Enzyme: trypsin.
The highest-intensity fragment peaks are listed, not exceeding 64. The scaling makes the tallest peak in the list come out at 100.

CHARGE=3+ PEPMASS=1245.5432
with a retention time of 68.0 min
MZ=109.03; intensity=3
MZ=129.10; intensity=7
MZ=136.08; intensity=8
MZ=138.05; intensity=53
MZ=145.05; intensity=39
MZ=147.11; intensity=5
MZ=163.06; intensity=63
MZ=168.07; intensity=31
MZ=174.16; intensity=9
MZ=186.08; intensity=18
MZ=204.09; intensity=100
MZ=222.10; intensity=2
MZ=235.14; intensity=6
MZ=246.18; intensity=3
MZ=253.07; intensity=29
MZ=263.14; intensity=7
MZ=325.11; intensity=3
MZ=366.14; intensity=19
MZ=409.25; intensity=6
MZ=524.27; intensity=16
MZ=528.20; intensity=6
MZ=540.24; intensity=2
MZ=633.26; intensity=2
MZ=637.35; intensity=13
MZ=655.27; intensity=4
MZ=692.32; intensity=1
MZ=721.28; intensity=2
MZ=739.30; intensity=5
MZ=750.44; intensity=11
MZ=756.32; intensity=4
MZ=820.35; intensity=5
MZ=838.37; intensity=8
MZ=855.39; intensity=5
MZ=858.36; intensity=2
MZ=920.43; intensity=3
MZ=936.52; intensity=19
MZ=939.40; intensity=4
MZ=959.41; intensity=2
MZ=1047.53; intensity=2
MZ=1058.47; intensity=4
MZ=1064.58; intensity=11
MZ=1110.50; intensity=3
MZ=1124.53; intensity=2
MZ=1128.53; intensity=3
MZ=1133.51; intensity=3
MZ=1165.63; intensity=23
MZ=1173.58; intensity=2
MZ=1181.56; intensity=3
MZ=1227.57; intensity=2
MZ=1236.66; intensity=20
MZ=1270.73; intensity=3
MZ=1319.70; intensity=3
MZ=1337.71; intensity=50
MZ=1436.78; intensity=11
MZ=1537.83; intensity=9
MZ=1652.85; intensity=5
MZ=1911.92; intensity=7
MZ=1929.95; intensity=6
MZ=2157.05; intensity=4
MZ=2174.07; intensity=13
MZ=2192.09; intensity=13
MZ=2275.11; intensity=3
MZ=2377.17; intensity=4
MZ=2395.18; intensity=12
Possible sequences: {"YVYN[+1540.5285]DTVTATQWLIDYVK isolated at M+2": "90%"}
Modified residues: an N-glycan of composition HexNAc2Hex7 on N4
Monoisotopic mass: 3731.6123 Da
Explained intensity: 72%
Backbone bonds with an ion: 15 of 17
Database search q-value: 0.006
Observed mass: 3733.608 Da (M+2 peak)
Stretches of unproven order: Y1-V2, Y3-N4
Annotated peaks: [(147.11, "y1"), (246.18, "y2"), (409.25, "y3"), (524.27, "y4"), (637.35, "y5"), (750.44, "y6"), (936.52, "y7"), (1064.58, "y8"), (1165.63, "y9"), (1236.66, "y10"), (1337.71, "y11"), (1436.78, "y12"), (1537.83, "y13"), (1652.85, "y14"), (1929.95, "y16"), (263.14, "b2"), (540.24, "b4"), (655.27, "b5"), (756.32, "b6"), (855.39, "b7"), (1128.53, "b10"), (129.10, "y1-H2O"), (1319.70, "y11-H2O"), (1911.92, "y16-H2O"), (739.30, "b6-NH3"), (838.37, "b7-NH3"), (939.40, "b8-NH3"), (1110.50, "b10-H2O"), (235.14, "a2"), (138.05, "HexNAc fragment oxonium"), (168.07, "HexNAc-2H2O oxonium"), (186.08, "HexNAc-H2O oxonium"), (204.09, "HexNAc oxonium"), (366.14, "HexHexNAc oxonium"), (528.20, "Hex2HexNAc oxonium"), (2192.09, "Y0"), (2395.18, "Y1"), (136.08, "imm Y")]